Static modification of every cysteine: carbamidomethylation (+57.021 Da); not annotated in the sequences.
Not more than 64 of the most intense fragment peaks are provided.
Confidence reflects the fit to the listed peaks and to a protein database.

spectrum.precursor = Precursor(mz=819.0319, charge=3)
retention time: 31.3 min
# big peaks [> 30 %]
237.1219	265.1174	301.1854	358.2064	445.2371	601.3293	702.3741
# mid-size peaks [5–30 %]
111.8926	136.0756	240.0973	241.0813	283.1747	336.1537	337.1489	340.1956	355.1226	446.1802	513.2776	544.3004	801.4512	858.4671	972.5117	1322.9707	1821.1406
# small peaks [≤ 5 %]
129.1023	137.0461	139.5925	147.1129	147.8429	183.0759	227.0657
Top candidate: TYASTEQEQDAEENGVTGVSGPGK selected as M+1
How sure: highly likely
Modifications: none
Molecular formula: C100H156N28O44
Calculated monoisotopic mass: 2453.0830 Da
Share of listed intensity explained: 83%
Source protein: Multidrug resistance-associated protein 1 (ABCC1, P33527)
Location: 868-891
Species: Homo sapiens
What each peak is: 129.1023 [y1-18], 136.0756 [imm Y], 147.1129 [y1], 237.1219 [a2], 265.1174 [b2], 283.1747 [y3-18], 301.1854 [y3], 336.1537 [b3], 340.1956 [y4-18], 358.2064 [y4], 445.2371 [y5], 544.3004 [y6], 601.3293 [y7], 702.3741 [y8], 801.4512 [y9], 858.4671 [y10], 972.5117 [y11]

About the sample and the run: Organism(s): Homo sapiens. The digesting enzyme was trypsin. Which fragmentation method? HCD.